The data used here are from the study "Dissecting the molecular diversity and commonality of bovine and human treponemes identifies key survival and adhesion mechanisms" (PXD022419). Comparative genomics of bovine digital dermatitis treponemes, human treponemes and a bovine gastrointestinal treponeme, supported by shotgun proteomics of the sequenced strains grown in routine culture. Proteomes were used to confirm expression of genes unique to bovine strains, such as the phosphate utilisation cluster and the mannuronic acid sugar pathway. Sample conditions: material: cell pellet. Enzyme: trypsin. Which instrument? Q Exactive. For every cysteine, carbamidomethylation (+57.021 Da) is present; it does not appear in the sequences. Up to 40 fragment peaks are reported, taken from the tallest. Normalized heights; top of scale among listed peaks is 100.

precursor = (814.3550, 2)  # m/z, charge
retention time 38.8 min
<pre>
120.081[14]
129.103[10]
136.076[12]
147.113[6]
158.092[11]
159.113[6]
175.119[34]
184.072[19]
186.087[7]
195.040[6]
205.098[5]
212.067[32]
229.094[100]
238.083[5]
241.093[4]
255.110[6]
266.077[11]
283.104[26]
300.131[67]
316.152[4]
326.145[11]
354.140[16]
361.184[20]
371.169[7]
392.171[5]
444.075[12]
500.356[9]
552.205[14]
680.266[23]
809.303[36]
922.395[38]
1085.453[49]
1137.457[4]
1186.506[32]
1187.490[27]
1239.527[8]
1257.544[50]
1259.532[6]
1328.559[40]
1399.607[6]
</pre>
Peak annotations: 136.076 = imm. Y | 158.092 = y1-NH3 | 175.119 = y1 | 186.087 = internal NA | 212.067 = b2-NH3 | 229.094 = b2 | 283.104 = b3-NH3 | 300.131 = b3 | 354.140 = b4-NH3 | 371.169 = b4 | 392.171 = y3 | 552.205 = y4 | 680.266 = y5 | 809.303 = y6 | 922.395 = y7 | 1085.453 = y8 | 1186.506 = y9 | 1239.527 = y10-H2O | 1257.544 = y10 | 1328.559 = y11 | 1399.607 = y12
Candidate: NNAAATYLEQCGCR
ID confidence: 99%
PTMs: only the fixed ones; Formula: C64H102N22O24S2; Error: +4.6 ppm; Intensity explained: 77%; Bonds covered: 11 of 13